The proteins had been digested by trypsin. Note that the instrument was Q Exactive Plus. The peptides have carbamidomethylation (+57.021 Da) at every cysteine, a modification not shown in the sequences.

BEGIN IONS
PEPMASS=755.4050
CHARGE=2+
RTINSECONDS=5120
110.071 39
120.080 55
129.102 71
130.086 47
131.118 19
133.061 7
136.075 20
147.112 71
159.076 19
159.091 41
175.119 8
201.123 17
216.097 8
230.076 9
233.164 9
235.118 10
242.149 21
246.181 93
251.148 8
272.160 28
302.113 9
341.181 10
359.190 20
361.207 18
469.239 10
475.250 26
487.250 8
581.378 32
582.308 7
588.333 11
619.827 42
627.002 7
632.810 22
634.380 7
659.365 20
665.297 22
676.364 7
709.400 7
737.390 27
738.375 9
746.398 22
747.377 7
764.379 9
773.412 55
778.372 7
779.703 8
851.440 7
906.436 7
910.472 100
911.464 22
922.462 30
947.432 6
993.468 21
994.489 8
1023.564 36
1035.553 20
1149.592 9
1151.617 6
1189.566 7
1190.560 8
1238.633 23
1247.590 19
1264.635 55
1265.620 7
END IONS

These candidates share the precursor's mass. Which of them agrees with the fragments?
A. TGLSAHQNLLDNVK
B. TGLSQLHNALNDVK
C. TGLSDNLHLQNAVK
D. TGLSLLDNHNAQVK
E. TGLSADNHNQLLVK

Choice B (TGLSQLHNALNDVK). The b and y ions that match come to 15 for A, 24 for B, 11 for C, 11 for D and 11 for E.

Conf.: confident, 99%
Peak assignments: immonium H at 110.071, y1-H2O at 129.102, y1-NH3 at 130.086, y1 at 147.112, b2 at 159.076, internal LS at 201.123, internal SQ at 216.097, internal ND at 230.076, internal QL at 242.149, y2 at 246.181, internal LH at 251.148, b3 at 272.160, b4-H2O at 341.181, b4 at 359.190, y3 at 361.207, b5-H2O at 469.239, y4 at 475.250, b5 at 487.250, y5 at 588.333, y11^2 at 619.827, b12^2 at 632.810, y6 at 659.365, y12^2 at 676.364, a7 at 709.400, b7 at 737.390, precursor-H2O^2 at 746.398, y7 at 773.412, b8 at 851.440, y8 at 910.472, b9 at 922.462, y9 at 1023.564, b10 at 1035.553, b11 at 1149.592, y10 at 1151.617, y11 at 1238.633, b12-NH3 at 1247.590, b12 at 1264.635